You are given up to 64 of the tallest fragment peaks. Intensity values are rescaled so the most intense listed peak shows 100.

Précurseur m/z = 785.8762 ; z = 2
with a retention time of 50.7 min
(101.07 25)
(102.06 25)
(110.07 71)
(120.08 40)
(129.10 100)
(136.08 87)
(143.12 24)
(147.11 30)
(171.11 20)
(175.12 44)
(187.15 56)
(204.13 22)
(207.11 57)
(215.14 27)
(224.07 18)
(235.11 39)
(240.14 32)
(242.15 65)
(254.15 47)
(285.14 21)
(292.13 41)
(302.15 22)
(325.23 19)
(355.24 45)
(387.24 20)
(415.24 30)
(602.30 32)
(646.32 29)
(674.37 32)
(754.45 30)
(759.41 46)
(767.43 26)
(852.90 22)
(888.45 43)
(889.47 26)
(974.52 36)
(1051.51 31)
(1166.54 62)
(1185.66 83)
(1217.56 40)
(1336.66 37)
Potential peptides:
1. YAGLDYELVQEDR [near certain, 99%]
Mods: none
Calculated monoisotopic mass: 1569.7311 Da
Intensity explained: 39%
Bonds covered: 8 of 12
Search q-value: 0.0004
Source protein: Mitochondrial import inner membrane translocase subunit TIM54 (TIM54, P47045)
Protein's organism: Saccharomyces cerevisiae
Precursor neutral mass: 1569.738 Da
Termini: one end was not made by the enzyme
Order taken from the database: Y1-A2, V9-D12
Fragment assignments:
ion	m/z
imm Q	101.07
imm E	102.06
imm Y	136.08
y1	175.12
a2	207.11
b2	235.11
int AGL	242.15
b3	292.13
y5	646.32
y6	759.41
y7	888.45
y8	1051.51
y9	1166.54
y11	1336.66

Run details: The analysed material came from Saccharomyces cerevisiae. The study screens AMPylated (and phosphorylated) proteins in yeast mitochondria from wild-type cells and cells lacking the SelO-family AMPylase Fmp40. Percoll-purified mitochondria from both strains were analysed label-free, alongside Trx3-myc pull-downs from both backgrounds. A role for Atp16 serine 29 modification in ATP synthase coupling was then tested with point mutants. Sample conditions: material: mitochondria; genotype: wild type; method: Orbitrap Exploris 480, DDA positive mode. enzyme=trypsin. The fragments were produced by HCD.